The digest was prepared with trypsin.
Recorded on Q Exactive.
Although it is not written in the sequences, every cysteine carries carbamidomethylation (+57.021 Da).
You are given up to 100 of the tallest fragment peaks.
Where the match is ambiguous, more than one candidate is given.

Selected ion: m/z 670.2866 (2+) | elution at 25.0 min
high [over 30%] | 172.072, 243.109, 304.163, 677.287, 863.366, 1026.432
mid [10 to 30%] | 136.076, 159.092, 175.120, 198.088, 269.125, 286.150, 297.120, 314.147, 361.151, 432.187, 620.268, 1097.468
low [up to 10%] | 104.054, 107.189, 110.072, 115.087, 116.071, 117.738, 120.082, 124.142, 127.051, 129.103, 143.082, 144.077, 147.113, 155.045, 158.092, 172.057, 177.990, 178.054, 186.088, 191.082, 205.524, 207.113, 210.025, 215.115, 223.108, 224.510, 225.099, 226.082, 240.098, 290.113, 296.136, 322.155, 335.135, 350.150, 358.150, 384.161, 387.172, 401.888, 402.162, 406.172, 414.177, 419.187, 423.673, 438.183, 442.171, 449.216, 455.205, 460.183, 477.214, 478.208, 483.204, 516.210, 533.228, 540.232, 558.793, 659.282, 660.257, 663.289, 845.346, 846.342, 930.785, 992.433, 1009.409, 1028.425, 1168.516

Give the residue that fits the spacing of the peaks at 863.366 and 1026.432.
The match is tyrosine (Y): gap 163.066, residue mass 163.063.

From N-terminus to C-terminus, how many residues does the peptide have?
12 residues.

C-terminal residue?
Arginine [R].

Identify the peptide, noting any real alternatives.
GNAAYWGSNDER
How sure: confident
Could also be: none

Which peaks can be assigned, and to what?
ion	m/z
int. AA-CO	115.087
imm(Y)	136.076
int. AA	143.082
a2	144.077
b2-NH3	155.045
y1-NH3	158.092
imm(W)	159.092
b2	172.072
y1	175.120
int. NA	186.088
a3	215.115
b3-H2O	225.099
b3-NH3	226.082
b3	243.109
y2-H2O	286.150
b4-H2O	296.136
b4-NH3	297.120
y2	304.163
b4	314.147
int. YW-CO	322.155
int. YW	350.150
y3-NH3	402.162
y3	419.187
y7-NH3^2+	423.673
y7^2+	432.187
a5	449.216
b5-NH3	460.183
b5	477.214
int. AYWG	478.208
y4-NH3	516.210
y4	533.228
y9-H2O^2+	540.232
y5	620.268
y6-H2O	659.282
y6-NH3	660.257
b6	663.289
y6	677.287
y7-NH3	846.342
y7	863.366
y8-NH3	1009.409
y8	1026.432
y9	1097.468

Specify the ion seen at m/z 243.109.
m/z 243.109 is due to b3, that is, the first 3 residues (GNA), charge 1+.

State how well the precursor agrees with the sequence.
From the calculated m/z, 670.2867, an error of -0.2 ppm follows.